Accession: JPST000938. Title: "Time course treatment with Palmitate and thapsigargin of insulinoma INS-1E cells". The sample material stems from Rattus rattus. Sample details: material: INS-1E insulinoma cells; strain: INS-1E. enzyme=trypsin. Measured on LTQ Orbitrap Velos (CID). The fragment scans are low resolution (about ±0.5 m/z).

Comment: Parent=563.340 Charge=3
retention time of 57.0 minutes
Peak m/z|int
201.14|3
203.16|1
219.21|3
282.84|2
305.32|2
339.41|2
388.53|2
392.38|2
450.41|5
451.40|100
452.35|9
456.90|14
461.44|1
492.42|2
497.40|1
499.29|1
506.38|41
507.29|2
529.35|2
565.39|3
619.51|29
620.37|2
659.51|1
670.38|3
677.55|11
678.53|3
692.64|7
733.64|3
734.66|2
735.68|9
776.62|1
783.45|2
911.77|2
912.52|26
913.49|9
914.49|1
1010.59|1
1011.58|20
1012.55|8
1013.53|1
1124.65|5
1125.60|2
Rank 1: (itraq8)-N(deam)SYLEVLLK(itraq8)
Match confidence: high, 98%
Calculated monoisotopic mass: 1687.0017 Da
Intensity explained: 82%
Bond coverage: 6 of 8
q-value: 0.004
Measured neutral mass: 1686.998 Da
Order not shown by the fragments: N1-Y3
Fragment annotation: y2^2 (282.84), y1 (451.40), y1+i (452.35), b5^2 (456.90), b6^2 (506.38), b8^2 (619.51), b3 (670.38), y3 (677.55), y3+i (678.53), y4 (776.62), b4 (783.45), b5 (912.52), b5+i (913.49), b6 (1011.58), b6+i (1012.55), b7 (1124.65), b7+i (1125.60)